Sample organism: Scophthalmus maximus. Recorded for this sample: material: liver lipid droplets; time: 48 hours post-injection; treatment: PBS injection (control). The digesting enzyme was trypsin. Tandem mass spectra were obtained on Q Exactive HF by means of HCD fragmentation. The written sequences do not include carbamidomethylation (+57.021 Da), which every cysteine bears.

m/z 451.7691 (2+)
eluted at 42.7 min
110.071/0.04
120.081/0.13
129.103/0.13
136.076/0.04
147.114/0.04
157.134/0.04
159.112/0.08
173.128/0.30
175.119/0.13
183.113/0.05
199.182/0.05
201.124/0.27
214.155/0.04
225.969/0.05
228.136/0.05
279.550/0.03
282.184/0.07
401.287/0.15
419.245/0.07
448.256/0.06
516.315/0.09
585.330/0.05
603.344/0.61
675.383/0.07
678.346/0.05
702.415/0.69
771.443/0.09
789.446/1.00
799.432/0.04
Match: ISVSDIIR, probability 99%
Modified residues: none
Molecular formula: C39H71N11O13
Precursor error: +0.4 ppm
Matched intensity: 78%
Bonds covered: 6 of 7
Neutral mass: 901.524 Da
Residues whose order the peaks leave open: none
Assignments: 173.128 [a2] | 175.119 [y1] | 183.113 [b2-H2O] | 201.124 [b2] | 282.184 [b3-H2O] | 401.287 [y3] | 516.315 [y4] | 585.330 [y5-H2O] | 603.344 [y5] | 702.415 [y6] | 771.443 [y7-H2O] | 789.446 [y7]